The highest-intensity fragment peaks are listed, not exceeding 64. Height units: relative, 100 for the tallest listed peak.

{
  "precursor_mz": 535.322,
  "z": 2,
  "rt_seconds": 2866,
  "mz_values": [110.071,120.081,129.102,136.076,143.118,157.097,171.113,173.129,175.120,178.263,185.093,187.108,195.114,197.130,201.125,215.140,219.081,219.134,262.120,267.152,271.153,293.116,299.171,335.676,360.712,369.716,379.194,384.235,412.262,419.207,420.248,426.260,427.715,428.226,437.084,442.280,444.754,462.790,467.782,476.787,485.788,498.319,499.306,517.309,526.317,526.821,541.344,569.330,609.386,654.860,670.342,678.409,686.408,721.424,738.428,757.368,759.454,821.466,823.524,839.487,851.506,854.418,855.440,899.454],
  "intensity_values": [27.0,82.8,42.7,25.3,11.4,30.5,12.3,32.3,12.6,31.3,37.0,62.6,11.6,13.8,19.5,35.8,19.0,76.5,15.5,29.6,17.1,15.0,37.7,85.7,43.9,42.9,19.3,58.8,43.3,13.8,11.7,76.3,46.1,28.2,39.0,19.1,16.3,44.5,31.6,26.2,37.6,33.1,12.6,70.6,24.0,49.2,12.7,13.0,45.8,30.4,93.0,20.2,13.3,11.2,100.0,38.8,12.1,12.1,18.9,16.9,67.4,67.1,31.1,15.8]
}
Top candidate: NRIPKEITV (confident, 98%)
Calculated monoisotopic mass: 1068.6291 Da
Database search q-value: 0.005
Taxon: Homo sapiens
Observed mass: 1068.629 Da
Ions assigned: 219.134 [y2+], 686.408 [y6+], 271.153 [b2+], 384.235 [b3+], 609.386 [b5+], 738.428 [b6+], 369.716 [b6++], 851.506 [b7+], 426.260 [b7++], 476.787 [b8++], 201.125 [y2-H2O+], 360.712 [b6-H2O++], 467.782 [b8-H2O++], 526.317 [precursor-H2O++], 569.330 [int PKEIT]

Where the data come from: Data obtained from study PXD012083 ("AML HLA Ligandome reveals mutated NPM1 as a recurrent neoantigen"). Sample from Homo sapiens. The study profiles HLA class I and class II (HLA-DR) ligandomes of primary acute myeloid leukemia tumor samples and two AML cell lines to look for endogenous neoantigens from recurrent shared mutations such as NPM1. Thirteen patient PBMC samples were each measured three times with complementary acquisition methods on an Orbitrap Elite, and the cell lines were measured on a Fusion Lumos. Sample conditions: clinical group: acute myeloid leukemia; extract: HLA-bound peptides (immunoprecipitation). Enzyme: none (no digestion step). The method of fragmentation was HCD.